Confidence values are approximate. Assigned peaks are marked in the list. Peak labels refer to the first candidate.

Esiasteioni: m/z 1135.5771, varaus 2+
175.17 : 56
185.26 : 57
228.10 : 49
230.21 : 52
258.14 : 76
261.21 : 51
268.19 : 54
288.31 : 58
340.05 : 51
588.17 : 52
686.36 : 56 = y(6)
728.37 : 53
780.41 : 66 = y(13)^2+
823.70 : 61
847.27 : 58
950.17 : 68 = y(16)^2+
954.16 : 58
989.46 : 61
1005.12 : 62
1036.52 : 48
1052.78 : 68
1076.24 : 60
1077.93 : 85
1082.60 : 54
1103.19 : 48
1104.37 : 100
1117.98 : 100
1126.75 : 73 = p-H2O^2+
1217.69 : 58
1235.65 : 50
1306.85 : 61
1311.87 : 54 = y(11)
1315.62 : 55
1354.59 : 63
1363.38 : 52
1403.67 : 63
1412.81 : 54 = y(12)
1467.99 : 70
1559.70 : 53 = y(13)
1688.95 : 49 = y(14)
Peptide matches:
1) GQDAPLEFTFHVEITPNVQK, 90%
Mods: none; Calculated monoisotopic mass: 2269.1379 Da; Precursor mass error: +0.8 ppm; Share of listed intensity explained: 20%; Bond coverage: 6 of 19; Protein: Microtubule-associated protein tau (MAPT, P10636); Position in protein: 294-313; Species: Homo sapiens; Observed mass: 2269.140 Da; Order taken from the database: G1-A4, P5-L6, F10-I14, T15-K20

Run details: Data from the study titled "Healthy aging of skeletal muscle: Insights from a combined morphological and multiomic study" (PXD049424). The sample under study is from Homo sapiens. Digestion: trypsin. Spectra were recorded on Orbitrap Fusion Lumos using HCD fragmentation. Fragments were measured at unit resolution, so match them within 0.5 m/z.